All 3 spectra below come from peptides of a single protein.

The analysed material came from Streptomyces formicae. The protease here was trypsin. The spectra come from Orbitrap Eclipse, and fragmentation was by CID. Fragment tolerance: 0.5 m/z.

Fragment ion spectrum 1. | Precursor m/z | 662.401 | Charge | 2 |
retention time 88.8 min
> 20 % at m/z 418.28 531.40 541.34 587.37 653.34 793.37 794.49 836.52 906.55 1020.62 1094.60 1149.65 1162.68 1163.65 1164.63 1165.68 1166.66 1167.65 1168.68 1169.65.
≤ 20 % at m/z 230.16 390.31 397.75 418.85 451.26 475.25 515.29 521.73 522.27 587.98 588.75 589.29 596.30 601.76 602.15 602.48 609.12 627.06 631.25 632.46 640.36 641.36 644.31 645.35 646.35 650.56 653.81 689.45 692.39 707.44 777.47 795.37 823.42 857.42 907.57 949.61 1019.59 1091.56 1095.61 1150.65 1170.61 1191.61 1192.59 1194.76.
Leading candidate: [TMTpro]-LITGFLAER (0.99)
Labelled peaks: 906.55 (y8), 1149.65 (b8), 418.28 (b1), 793.37 (y7), 531.40 (b2), 836.52 (b5), 1020.62 (b7), 653.34 (p-H2O++), 949.61 (b6), 907.57 (y8 isotope), 632.46 (b3), 1150.65 (b8 isotope), 689.45 (b4), 692.39 (y6), 390.31 (a1)

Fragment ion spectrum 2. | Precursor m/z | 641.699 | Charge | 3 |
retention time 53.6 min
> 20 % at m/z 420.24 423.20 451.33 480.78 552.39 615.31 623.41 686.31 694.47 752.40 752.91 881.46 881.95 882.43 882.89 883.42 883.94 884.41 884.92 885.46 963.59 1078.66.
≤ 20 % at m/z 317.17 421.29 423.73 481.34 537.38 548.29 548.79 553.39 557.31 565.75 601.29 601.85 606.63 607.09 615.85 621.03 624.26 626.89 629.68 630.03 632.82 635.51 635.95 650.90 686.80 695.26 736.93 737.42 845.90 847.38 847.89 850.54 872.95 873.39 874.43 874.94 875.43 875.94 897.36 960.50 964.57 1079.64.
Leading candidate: [TMTpro]-DGRPDDLGVAATK[TMTpro] (0.99)
Labelled peaks: 480.78 (b6++), 752.40 (y12++), 420.24 (b1), 423.20 (b5++), 963.59 (y7), 615.31 (b9++), 623.41 (y3), 694.47 (y4), 1078.66 (y8), 552.39 (y2), 451.33 (y1), 686.31 (b11++), 650.90 (b10++), 537.38 (b7++), 736.93 (b12++), 565.75 (b8++), 964.57 (y7 isotope), 1079.64 (y8 isotope), 624.26 (y3 isotope), 850.54 (y6), 960.50 (b6), 635.95 (p-H2O+++), 553.39 (y2 isotope), 317.17 (b3++), 421.29 (b1 isotope)

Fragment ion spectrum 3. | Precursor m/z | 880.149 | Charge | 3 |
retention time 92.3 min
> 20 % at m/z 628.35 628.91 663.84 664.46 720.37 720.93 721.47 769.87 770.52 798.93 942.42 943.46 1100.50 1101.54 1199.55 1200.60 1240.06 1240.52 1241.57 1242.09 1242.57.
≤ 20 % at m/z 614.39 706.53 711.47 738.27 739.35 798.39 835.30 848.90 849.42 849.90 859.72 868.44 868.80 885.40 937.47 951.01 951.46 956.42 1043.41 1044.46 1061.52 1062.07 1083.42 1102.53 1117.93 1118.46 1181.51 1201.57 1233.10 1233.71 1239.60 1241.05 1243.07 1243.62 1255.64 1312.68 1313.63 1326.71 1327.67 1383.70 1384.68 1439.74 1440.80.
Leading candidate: [TMTpro]-VRPAPPFGEALVGTGFGYLTER (0.99)
Labelled peaks: 1100.50 (y10), 720.37 (b11++), 769.87 (b12++), 663.84 (b10++), 1199.55 (y11), 1200.60 (y11 isotope), 798.93 (b13++), 628.35 (b9++), 942.42 (y8), 849.42 (b14++), 1043.41 (y9), 738.27 (y6), 1118.46 (y21++), 1255.64 (b9), 951.46 (b16++), 1233.10 (b21++), 1312.68 (y12), 1326.71 (b10), 1383.70 (y13), 1083.42 (y10-NH3), 885.40 (y7), 1181.51 (y11-H2O), 1439.74 (b11)

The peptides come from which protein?
Inositol-1-monophosphatase (KY5_5989, A0A291QHL1).

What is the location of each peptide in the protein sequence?
DGRPDDLGVAATK (40-52), LITGFLAER (69-77), VRPAPPFGEALVGTGFGYLTER (160-181).

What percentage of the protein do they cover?
The peptides include 44 of the 280 residues of the protein (16%).